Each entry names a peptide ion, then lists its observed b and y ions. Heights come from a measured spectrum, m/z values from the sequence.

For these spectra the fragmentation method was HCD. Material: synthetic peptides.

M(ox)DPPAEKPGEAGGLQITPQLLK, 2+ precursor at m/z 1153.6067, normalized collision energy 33
147.113 <3> y_1
260.197 <3> y_2
263.070 <4> b_2
360.122 <6> b_3
373.281 <5> y_3
457.175 <3> b_4
528.212 <3> b_5
598.392 <28> y_5
657.255 <3> b_6
699.440 <10> y_6
825.483 <4> y_16++
940.583 <3> y_8
974.049 <6> y_19++
1022.576 <100> y_20++
1167.710 <3> y_11
1238.747 <4> y_12
1424.811 <4> y_14
1521.864 <28> y_15
1649.958 <6> y_16
1947.091 <3> y_19

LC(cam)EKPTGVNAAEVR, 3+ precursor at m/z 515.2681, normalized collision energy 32
175.119 <36> y_1
273.156 <11> y_5++
274.122 <39> b_2
274.187 <46> y_2
330.177 <9> y_6++
393.694 <8> b_7++
403.165 <7> b_3
403.230 <32> y_3
443.229 <9> b_8++
474.267 <92> y_4
500.250 <21> b_9++
507.272 <36> y_10++
531.260 <6> b_4
535.769 <6> b_10++
545.304 <68> y_5
571.320 <17> y_11++
628.312 <4> b_5
635.841 <17> y_12++
659.347 <100> y_6
685.343 <6> b_13++
715.856 <61> y_13++
729.360 <5> b_6
758.416 <5> y_7
786.381 <35> b_7
815.437 <10> y_8
885.450 <20> b_8
916.485 <4> y_9
1013.537 <37> y_10

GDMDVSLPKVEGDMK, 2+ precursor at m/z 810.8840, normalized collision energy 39
147.113 <46> y_1
173.056 <13> b_2
278.153 <63> y_2
304.096 <22> b_3
393.180 <11> y_3
419.123 <53> b_4
450.202 <27> y_4
452.234 <9> y_8++
518.192 <4> b_5
579.244 <39> y_5
605.224 <4> b_6
678.313 <41> y_6
806.408 <12> y_7
903.460 <100> y_8
1016.544 <13> y_9
1103.577 <19> y_10

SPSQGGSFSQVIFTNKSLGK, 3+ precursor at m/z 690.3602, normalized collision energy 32
147.113 <15> y_1
185.092 <33> b_2
204.134 <24> y_2
272.124 <10> b_3
317.218 <5> y_3
400.183 <11> b_4
404.250 <22> y_4
447.756 <12> y_8++
457.204 <3> b_5
504.298 <11> y_9++
514.226 <5> b_6
532.345 <13> y_5
601.258 <16> b_7
646.388 <20> y_6
734.912 <5> y_13++
747.436 <47> y_7
748.326 <15> b_8
806.938 <5> y_15++
835.449 <26> y_16++
894.504 <100> y_8
942.994 <17> y_18++
963.417 <35> b_10
1007.588 <59> y_9
1062.485 <17> b_11
1106.657 <15> y_10

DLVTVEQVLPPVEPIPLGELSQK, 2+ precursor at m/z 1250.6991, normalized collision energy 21
147.113 <1> y_1
229.118 <1> b_2
275.171 <1> y_2
328.187 <1> b_3
362.203 <4> y_3
429.234 <2> b_4
475.287 <2> y_4
528.303 <5> b_5
604.330 <1> y_5
657.345 <5> b_6
661.352 <3> y_6
752.424 <4> y_14++
785.404 <10> b_7
808.967 <1> y_15++
871.488 <15> y_8
884.472 <54> b_8
922.530 <1> y_17++
987.051 <1> y_18++
997.556 <66> b_9
1036.586 <1> y_19++
1081.625 <6> y_10
1087.109 <1> y_20++
1094.609 <2> b_10
1210.668 <6> y_11
1290.730 <3> b_12
1309.736 <1> y_12
1406.789 <4> y_13
1419.773 <2> b_13
1503.842 <100> y_14
1616.926 <12> y_15
1629.910 <2> b_15
1715.994 <1> y_16
1973.095 <1> y_18

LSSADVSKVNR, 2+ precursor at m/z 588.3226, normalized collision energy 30
175.119 <16> y_1
201.123 <20> b_2
289.162 <5> y_2
351.716 <4> y_6++
359.193 <5> b_4
388.230 <15> y_3
409.230 <14> y_7++
444.749 <28> y_8++
474.219 <7> b_5
488.265 <71> y_9++
516.325 <6> y_4
531.781 <100> y_10++
603.357 <80> y_5
702.426 <39> y_6
817.453 <50> y_7
888.490 <34> y_8
975.522 <45> y_9
1062.554 <16> y_10

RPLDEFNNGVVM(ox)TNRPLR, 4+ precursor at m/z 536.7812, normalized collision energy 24
254.161 <10> b_2
367.245 <8> b_3
452.245 <16> y_7++
482.272 <10> b_4
501.779 <100> y_8++
522.249 <24> b_9++
551.313 <22> y_9++
571.783 <11> b_10++
579.824 <88> y_10++
611.315 <61> b_5
636.846 <30> y_11++
693.867 <26> y_12++
758.383 <26> b_6
880.431 <8> b_15++
1043.490 <9> b_9

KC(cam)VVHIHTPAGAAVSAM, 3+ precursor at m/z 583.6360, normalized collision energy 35
150.058 <100> y_1
221.095 <35> y_2
289.133 <3> b_2
308.127 <9> y_3
388.201 <4> b_3
407.196 <1> y_4
437.739 <3> b_7++
487.270 <5> b_4
488.263 <11> b_8++
536.790 <3> b_9++
563.290 <4> y_12++
572.308 <11> b_10++
600.819 <31> b_11++
606.292 <3> y_7
624.329 <5> b_5
636.338 <83> b_12++
671.856 <86> b_13++
721.390 <8> b_14++
737.413 <6> b_6
764.906 <4> b_15++
874.472 <4> b_7
975.519 <10> b_8

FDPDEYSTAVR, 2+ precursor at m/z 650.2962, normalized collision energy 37
175.119 <23> y_1
263.103 <8> b_2
274.187 <5> y_2
345.224 <7> y_3
446.272 <14> y_4
519.249 <11> y_9++
533.304 <52> y_5
696.367 <67> y_6
825.410 <73> y_7
940.437 <100> y_8
1037.490 <55> y_9
1152.517 <2> y_10

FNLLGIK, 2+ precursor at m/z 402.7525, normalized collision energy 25
147.113 <27> y_1
260.197 <7> y_2
262.119 <68> b_2
272.197 <1> y_5++
317.218 <61> y_3
329.218 <1> y_6++
375.203 <14> b_3
430.302 <46> y_4
488.287 <1> b_4
543.386 <100> y_5
545.308 <2> b_5
657.429 <89> y_6

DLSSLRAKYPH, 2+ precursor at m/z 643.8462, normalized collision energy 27
156.077 <35> y_1
229.118 <7> b_2
253.130 <100> y_2
316.150 <4> b_3
403.182 <1> b_4
416.193 <20> y_3
486.275 <3> y_8++
517.785 <7> b_9++
529.791 <11> y_9++
544.288 <2> y_4
566.311 <29> b_10++
586.333 <34> y_10++
672.367 <4> b_6
771.426 <3> y_6
871.500 <31> b_8
884.510 <2> y_7
971.542 <3> y_8
1034.563 <75> b_9
1058.574 <6> y_9
1131.616 <3> b_10

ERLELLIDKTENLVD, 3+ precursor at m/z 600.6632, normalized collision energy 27
134.045 <13> y_1
233.113 <21> y_2
286.151 <2> b_2
346.197 <1> y_3
377.727 <4> b_6++
399.235 <1> b_3
434.269 <2> b_7++
528.278 <6> b_4
606.353 <1> b_10++
641.362 <19> b_5
670.875 <12> b_11++
727.896 <100> b_12++
754.446 <36> b_6
784.438 <88> b_13++
818.425 <1> y_7
833.972 <5> b_14++
867.530 <35> b_7
933.452 <4> y_8
982.557 <12> b_8
1046.536 <2> y_9
1110.652 <1> b_9